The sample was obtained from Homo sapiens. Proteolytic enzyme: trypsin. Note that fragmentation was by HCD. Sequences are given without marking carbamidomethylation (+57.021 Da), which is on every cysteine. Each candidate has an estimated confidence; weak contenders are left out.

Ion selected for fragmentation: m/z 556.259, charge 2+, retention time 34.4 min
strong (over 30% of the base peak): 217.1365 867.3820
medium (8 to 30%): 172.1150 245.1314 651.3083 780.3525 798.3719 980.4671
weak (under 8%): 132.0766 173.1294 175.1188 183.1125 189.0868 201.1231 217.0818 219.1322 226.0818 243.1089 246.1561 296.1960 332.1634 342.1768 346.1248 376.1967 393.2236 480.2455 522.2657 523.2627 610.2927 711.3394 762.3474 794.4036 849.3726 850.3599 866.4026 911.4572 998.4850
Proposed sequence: MISQ(deam)EEFAR
Estimated probability: 0.99
PTMs: deamidation on Q4 | Share of listed intensity explained: 73%
Explained peaks: {"y1": 175.1188, "y2": 246.1561, "y3": 393.2236, "y4": 522.2657, "y5": 651.3083, "y6": 780.3525, "y7": 867.3820, "y8": 980.4671, "b2": 245.1314, "b3": 332.1634, "y3-NH3": 376.1967, "y6-H2O": 762.3474, "y7-H2O": 849.3726, "y7-NH3": 850.3599, "a2": 217.1365, "int(IS-CO)": 173.1294, "int(IS-H2O)": 183.1125, "int(SQ(deam)-CO)": 189.0868, "int(IS)": 201.1231, "int(SQ(deam))": 217.0818, "int(SQ(deam)E)": 346.1248}